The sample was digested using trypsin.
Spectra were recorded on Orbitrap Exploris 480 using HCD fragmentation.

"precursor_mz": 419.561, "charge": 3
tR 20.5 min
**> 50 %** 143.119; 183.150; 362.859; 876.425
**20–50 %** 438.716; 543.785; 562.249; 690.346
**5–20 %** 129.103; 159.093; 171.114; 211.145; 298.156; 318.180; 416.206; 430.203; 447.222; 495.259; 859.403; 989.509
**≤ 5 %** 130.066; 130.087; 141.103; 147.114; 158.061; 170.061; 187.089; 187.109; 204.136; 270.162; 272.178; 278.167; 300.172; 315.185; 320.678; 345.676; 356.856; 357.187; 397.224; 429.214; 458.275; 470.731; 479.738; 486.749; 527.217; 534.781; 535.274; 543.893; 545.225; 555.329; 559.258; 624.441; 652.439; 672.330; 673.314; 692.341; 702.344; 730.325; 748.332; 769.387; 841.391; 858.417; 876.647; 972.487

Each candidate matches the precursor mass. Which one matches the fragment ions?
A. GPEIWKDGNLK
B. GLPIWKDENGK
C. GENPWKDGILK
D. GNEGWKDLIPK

The answer is B.

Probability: 99%
Assignments:
- y1-H2O, 129.103
- y1-NH3, 130.087
- a2, 143.119
- y1, 147.114
- immonium W, 159.093
- b2, 171.114
- int LP-CO, 183.150
- y2-NH3, 187.109
- y2, 204.136
- int LP, 211.145
- int IW-CO, 272.178
- int IW, 300.172
- int WK, 315.185
- y3, 318.180
- y6++, 345.676
- y9+++, 362.859
- int PIW, 397.224
- y4-H2O, 429.214
- y7-NH3++, 430.203
- y7++, 438.716
- y4, 447.222
- y8-NH3++, 486.749
- y8++, 495.259
- y9-H2O++, 534.781
- y9-NH3++, 535.274
- y9++, 543.785
- y5-NH3, 545.225
- int WKDE, 559.258
- y5, 562.249
- y6-H2O, 672.330
- y6-NH3, 673.314
- y6, 690.346
- int PIWKDE, 769.387
- y7-H2O, 858.417
- y7-NH3, 859.403
- y7, 876.425
- y8-NH3, 972.487
- y8, 989.509